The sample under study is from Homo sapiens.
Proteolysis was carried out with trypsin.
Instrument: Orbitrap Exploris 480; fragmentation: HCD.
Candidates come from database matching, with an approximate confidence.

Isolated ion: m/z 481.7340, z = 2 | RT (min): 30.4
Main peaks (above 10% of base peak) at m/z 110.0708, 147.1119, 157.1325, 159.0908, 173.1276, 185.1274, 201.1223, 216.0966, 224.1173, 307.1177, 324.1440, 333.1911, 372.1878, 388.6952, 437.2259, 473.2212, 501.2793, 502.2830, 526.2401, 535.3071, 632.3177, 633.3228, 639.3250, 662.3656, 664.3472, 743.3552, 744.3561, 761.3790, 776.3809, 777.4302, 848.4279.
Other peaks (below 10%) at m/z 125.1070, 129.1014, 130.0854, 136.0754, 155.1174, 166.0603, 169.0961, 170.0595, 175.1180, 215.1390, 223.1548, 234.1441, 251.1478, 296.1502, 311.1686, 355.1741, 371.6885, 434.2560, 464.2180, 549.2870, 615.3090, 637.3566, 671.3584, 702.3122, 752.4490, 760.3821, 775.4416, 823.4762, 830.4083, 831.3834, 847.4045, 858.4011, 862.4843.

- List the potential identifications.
  WHLGMYR
Confidence: fairly confident

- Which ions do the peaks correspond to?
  {"110.0708": "H immonium", "136.0754": "Y immonium", "159.0908": "W immonium", "175.1180": "y1", "296.1502": "a2", "324.1440": "b2", "388.6952": "y6^2+", "437.2259": "b3", "473.2212": "p-NH3^2+", "526.2401": "y4", "639.3250": "y5", "776.3809": "y6"}
Probably mixed in: LSQMPAWK (2+), giving y1 147.1119, b2 201.1223, y2 333.1911, y4 501.2793, y5 632.3177, y6 760.3821, y7 847.4045